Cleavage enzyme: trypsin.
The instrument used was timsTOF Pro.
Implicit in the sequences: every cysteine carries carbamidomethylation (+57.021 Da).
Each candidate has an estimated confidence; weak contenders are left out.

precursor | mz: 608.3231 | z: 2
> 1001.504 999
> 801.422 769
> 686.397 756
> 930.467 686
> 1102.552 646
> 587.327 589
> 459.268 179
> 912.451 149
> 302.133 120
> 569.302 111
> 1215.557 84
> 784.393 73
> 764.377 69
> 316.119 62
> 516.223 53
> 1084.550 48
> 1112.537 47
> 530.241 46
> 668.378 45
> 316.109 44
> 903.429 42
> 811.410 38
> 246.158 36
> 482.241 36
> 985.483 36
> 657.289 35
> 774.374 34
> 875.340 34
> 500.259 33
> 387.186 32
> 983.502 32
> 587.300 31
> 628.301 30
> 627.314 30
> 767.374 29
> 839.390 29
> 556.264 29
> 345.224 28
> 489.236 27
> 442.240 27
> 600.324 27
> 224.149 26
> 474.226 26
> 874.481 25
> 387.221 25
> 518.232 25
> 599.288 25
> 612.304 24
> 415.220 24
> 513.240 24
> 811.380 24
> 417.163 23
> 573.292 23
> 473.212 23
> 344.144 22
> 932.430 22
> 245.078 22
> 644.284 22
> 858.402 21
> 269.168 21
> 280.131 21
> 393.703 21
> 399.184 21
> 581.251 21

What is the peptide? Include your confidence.
ITAEDVQNVAR
Confidence: secure, 99%
Runners-up: n/a

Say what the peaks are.
245.078 [internal ED]; 246.158 [y2]; 302.133 [internal TAE]; 344.144 [internal EDV]; 345.224 [y3]; 387.221 [a4]; 415.220 [b4]; 417.163 [internal TAED]; 442.240 [y4-NH3]; 459.268 [y4]; 530.241 [b5]; 587.327 [y5]; 686.397 [y6]; 784.393 [y7-NH3]; 801.422 [y7]; 912.451 [y8-H2O]; 930.467 [y8]; 1001.504 [y9]; 1084.550 [y10-H2O]; 1102.552 [y10]

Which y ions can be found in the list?
y2, y3, y4, y5, y6, y7, y8, y9 and y10.

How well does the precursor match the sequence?
m/z (calc) = 608.3200; error = +5.0 ppm.

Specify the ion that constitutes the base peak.
m/z 1001.504, ion y9, the last 9 residues (AEDVQNVAR), charge 1+.

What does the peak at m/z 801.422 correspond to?
That peak, m/z 801.422, is y7: the last 7 residues (DVQNVAR), charge 1+.